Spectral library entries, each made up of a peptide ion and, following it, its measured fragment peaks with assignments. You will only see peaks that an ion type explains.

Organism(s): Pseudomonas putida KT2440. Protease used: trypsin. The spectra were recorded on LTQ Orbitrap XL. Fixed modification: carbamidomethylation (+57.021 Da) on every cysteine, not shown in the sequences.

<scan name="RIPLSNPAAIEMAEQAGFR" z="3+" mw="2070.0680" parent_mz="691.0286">
<ms2>
  <ion x="157.1331" h="24.7" annotation="internal AI-CO"/>
  <ion x="175.1187" h="6.8" annotation="y1"/>
  <ion x="185.1280" h="21.9" annotation="internal AI"/>
  <ion x="379.2088" h="14.8" annotation="y3"/>
  <ion x="389.7290" h="38.5" annotation="b7++"/>
  <ion x="425.2511" h="40.6" annotation="b8++"/>
  <ion x="450.2430" h="14.0" annotation="y4"/>
  <ion x="460.7658" h="42.3" annotation="b9++"/>
  <ion x="578.3034" h="16.6" annotation="y5"/>
  <ion x="681.4017" h="100.0" annotation="b6"/>
  <ion x="707.3422" h="30.8" annotation="y6"/>
  <ion x="778.3828" h="62.8" annotation="y7"/>
  <ion x="846.9268" h="36.1" annotation="b16++"/>
  <ion x="849.4852" h="14.4" annotation="b8"/>
  <ion x="909.4202" h="73.6" annotation="y8"/>
  <ion x="920.5281" h="90.6" annotation="b9"/>
  <ion x="1038.4641" h="68.0" annotation="y9"/>
  <ion x="1151.5537" h="15.9" annotation="y10"/>
  <ion x="1162.6492" h="12.9" annotation="b11"/>
  <ion x="1222.5945" h="16.0" annotation="y11"/>
</ms2>
</scan>
Estimated confidence: firm, 99%

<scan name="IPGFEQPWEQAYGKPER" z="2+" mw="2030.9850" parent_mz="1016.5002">
<ms2>
  <ion x="175.1189" h="3.5" annotation="y1"/>
  <ion x="302.1484" h="3.3" annotation="internal PGF"/>
  <ion x="401.2134" h="36.5" annotation="y3"/>
  <ion x="431.1903" h="12.4" annotation="internal PGFE"/>
  <ion x="544.2725" h="11.5" annotation="b5"/>
  <ion x="559.2499" h="24.1" annotation="internal PGFEQ"/>
  <ion x="586.3248" h="12.2" annotation="y5"/>
  <ion x="672.3354" h="33.2" annotation="b6"/>
  <ion x="948.4795" h="7.4" annotation="y8"/>
  <ion x="959.9524" h="71.2" annotation="y16++"/>
  <ion x="1007.4849" h="6.2" annotation="p-H2O++"/>
  <ion x="1007.9899" h="15.9" annotation="p-NH3++"/>
  <ion x="1077.5391" h="3.0" annotation="y9"/>
  <ion x="1360.6644" h="100.0" annotation="y11"/>
  <ion x="1488.7102" h="13.2" annotation="y12"/>
  <ion x="1617.7810" h="3.0" annotation="y13"/>
</ms2>
</scan>
Estimated confidence: firm, 99%

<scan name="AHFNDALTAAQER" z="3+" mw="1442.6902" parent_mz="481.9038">
<ms2>
  <ion x="110.0715" h="26.1" annotation="imm H"/>
  <ion x="120.0807" h="18.6" annotation="imm F"/>
  <ion x="145.0969" h="16.6" annotation="internal TA-CO"/>
  <ion x="173.0917" h="13.4" annotation="internal TA"/>
  <ion x="175.1187" h="33.9" annotation="y1"/>
  <ion x="209.1023" h="42.6" annotation="b2"/>
  <ion x="356.1721" h="4.0" annotation="b3"/>
  <ion x="432.2181" h="27.2" annotation="y3"/>
  <ion x="503.2552" h="92.2" annotation="y4"/>
  <ion x="574.2926" h="73.0" annotation="y5"/>
  <ion x="585.2413" h="44.7" annotation="b5"/>
  <ion x="656.2775" h="80.1" annotation="b6"/>
  <ion x="675.3410" h="100.0" annotation="y6"/>
  <ion x="769.3591" h="15.0" annotation="b7"/>
</ms2>
</scan>
Estimated confidence: firm, 99%

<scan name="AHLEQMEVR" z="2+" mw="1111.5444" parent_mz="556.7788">
<ms2>
  <ion x="86.0971" h="1.9" annotation="imm L/I"/>
  <ion x="110.0714" h="19.7" annotation="imm H"/>
  <ion x="175.1188" h="15.0" annotation="y1"/>
  <ion x="181.1081" h="18.5" annotation="a2"/>
  <ion x="209.1031" h="100.0" annotation="b2"/>
  <ion x="274.1870" h="16.2" annotation="y2"/>
  <ion x="322.1870" h="17.0" annotation="b3"/>
  <ion x="521.2614" h="26.5" annotation="y8++"/>
  <ion x="662.3251" h="7.0" annotation="y5"/>
  <ion x="791.3701" h="31.4" annotation="y6"/>
  <ion x="904.4537" h="64.8" annotation="y7"/>
</ms2>
</scan>
Estimated confidence: firm, 99%